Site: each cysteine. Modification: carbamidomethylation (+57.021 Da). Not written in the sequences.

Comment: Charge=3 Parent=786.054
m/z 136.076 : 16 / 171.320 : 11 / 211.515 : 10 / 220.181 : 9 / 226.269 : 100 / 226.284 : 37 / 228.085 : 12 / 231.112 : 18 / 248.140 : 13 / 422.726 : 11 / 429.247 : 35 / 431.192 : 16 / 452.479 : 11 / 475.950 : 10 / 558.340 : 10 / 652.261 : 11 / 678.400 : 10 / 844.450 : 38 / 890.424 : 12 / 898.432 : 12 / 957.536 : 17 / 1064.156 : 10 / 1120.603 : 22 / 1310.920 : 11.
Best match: QFTALQEETGMYITGEKPANK - 0.90
Protein match: ADP,ATP carrier protein (CHLRE_08g358526v5, A8JID6)
Residues: 552-572
Taxon: Chlamydomonas reinhardtii
Neutral mass: 2355.140 Da
Annotation: 136.076 (Y immonium), 248.140 (a2), 422.726 (y8(2+)), 429.247 (y4), 431.192 (b4-NH3), 844.450 (y8), 898.432 (y16(2+)), 957.536 (y9), 1120.603 (y10)

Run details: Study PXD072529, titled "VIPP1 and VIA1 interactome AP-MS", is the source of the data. Organisms in this study: Synechocystis sp. PCC 6803 and Chlamydomonas reinhardtii. Digitonin lysis, anti-VIPP1 (Protein A Dynabeads) or anti-FLAG M2 immunoprecipitation, SDS-PAGE, in-gel reduction, alkylation and trypsin digestion; nano-LC C18 with Orbitrap Exploris 480 FAIMS DDA or Orbitrap Astral DIA. Sample details: extract: co-immunoprecipitation eluate, in-gel trypsin digest. The digesting enzyme was trypsin. The method of fragmentation was HCD.